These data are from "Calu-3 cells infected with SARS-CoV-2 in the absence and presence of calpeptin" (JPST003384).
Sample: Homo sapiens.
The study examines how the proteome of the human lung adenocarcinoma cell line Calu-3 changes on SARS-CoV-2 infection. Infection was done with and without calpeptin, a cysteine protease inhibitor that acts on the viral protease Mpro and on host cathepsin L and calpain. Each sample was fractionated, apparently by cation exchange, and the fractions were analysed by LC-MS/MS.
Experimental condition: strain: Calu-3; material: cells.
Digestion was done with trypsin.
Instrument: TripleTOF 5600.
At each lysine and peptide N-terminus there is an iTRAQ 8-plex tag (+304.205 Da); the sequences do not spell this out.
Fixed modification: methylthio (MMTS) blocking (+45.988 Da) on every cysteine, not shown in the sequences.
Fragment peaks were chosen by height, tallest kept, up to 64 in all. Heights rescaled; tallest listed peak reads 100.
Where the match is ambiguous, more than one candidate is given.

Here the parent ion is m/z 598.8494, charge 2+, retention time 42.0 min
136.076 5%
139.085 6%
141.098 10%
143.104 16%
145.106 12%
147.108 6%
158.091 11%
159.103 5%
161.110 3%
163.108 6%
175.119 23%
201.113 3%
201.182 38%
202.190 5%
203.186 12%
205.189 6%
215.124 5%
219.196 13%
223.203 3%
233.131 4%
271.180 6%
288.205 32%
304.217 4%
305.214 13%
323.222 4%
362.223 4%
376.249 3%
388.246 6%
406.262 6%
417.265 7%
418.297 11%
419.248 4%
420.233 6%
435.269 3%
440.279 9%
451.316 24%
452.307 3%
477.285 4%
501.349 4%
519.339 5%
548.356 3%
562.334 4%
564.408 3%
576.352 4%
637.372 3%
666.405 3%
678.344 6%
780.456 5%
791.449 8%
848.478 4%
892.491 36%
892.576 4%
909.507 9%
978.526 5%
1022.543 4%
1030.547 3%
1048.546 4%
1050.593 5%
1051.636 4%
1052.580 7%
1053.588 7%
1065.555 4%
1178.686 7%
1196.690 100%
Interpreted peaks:
175.119  y1
288.205  y2
678.344  y5
791.449  y6
406.262  b1
519.339  b2
666.405  b3
780.456  b4
909.507  b5
158.091  y1-NH3
271.180  y2-NH3
1196.690  prec
305.214  cleaved tag
Match: TLFNELR (prob. 98%)
Elemental formula: C47[13C]7H89N14[15N]O15 | Precursor mass error: -2.1 ppm | Explained intensity: 38% | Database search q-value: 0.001 | Protein match: Transmembrane protein 33 (TMEM33, P57088) | Location: 206-212 | Species: Homo sapiens | Observed mass: 1195.684 Da